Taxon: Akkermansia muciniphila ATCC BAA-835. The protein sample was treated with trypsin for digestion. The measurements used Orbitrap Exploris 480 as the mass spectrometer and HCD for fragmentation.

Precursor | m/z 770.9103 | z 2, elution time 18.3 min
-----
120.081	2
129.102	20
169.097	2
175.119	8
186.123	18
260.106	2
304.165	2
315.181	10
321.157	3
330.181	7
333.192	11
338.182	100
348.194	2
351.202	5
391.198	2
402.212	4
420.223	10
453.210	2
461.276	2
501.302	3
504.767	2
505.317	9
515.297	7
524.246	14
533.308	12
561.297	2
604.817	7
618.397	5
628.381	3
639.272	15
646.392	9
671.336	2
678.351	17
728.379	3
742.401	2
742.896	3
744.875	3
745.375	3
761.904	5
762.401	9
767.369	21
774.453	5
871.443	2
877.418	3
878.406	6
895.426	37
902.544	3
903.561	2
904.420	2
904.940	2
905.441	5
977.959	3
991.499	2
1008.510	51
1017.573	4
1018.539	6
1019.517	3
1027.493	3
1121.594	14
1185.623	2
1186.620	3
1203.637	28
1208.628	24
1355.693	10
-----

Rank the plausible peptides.
GKFSIIQKDADYR (near certain)

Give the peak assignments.
120.081  Imm-F
169.097  b2-NH3
175.119  y1
186.123  b2
315.181  b3-H2O
321.157  y2-NH3
330.181  internal FSI-H2O
333.192  b3
338.182  y2
348.194  internal FSI
402.212  b4-H2O
420.223  b4
453.210  y3
461.276  internal FSII
505.317  a5
515.297  b5-H2O
524.246  y4
533.308  b5
561.297  y9++
604.817  y10++
618.397  a6
628.381  b6-H2O
639.272  y5
646.392  b6
678.351  y11++
742.401  y12++
761.904  precursor-H2O++
762.401  precursor-NH3++
767.369  y6
774.453  b7
877.418  y7-H2O
878.406  y7-NH3
895.426  y7
902.544  b8
1008.510  y8
1017.573  b9
1121.594  y9
1185.623  b11-H2O
1186.620  b11-NH3
1203.637  b11
1208.628  y10
1355.693  y11

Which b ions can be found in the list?
b2, b3, b4, b5, b6, b7, b8, b9 and b11.

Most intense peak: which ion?
The m/z 338.182 peak is y2, meaning the last 2 residues (YR), charge 1+.